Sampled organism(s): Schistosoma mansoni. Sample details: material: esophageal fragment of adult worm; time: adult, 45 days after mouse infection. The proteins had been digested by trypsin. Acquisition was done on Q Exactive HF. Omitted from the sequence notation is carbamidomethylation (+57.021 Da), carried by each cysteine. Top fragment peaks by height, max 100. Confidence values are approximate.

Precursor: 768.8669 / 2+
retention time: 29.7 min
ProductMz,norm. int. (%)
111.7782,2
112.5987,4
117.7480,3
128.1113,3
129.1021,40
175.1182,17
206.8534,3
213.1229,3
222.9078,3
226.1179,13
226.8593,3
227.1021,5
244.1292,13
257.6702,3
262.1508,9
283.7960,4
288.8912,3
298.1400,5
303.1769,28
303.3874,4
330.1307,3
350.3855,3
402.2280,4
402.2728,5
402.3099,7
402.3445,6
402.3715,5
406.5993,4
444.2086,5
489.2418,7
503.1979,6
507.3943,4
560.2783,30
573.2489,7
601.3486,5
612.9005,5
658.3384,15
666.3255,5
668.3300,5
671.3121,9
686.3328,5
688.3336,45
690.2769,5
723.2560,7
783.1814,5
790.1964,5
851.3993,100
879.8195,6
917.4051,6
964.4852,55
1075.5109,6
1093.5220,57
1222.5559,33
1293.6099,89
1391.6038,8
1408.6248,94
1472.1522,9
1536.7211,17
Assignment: KDAEELYQAGEQR (firm)
Modified residues: none
Molecular formula: C64H101N19O25
Monoisotopic mass: 1535.7216 Da
Intensity explained: 78%
Cleavages seen: 11 of 12
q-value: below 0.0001
From protein: Annexin (G4VI63)
Position in protein: 343-355
Precursor neutral mass: 1535.719 Da
Order not shown by the fragments: G10-E11
Fragment assignments:
y1: 175.1182
y2: 303.1769
y4: 489.2418
y5: 560.2783
y6: 688.3336
y7: 851.3993
y8: 964.4852
y9: 1093.5220
y10: 1222.5559
y11: 1293.6099
y12: 1408.6248
b2: 244.1292
b4: 444.2086
b5: 573.2489
b6: 686.3328
y6-NH3: 671.3121
y9-H2O: 1075.5109
y12-NH3: 1391.6038
b2-H2O: 226.1179
b2-NH3: 227.1021
b3-NH3: 298.1400
b6-H2O: 668.3300
a6: 658.3384
precursor: 1536.7211
int. AEE: 330.1307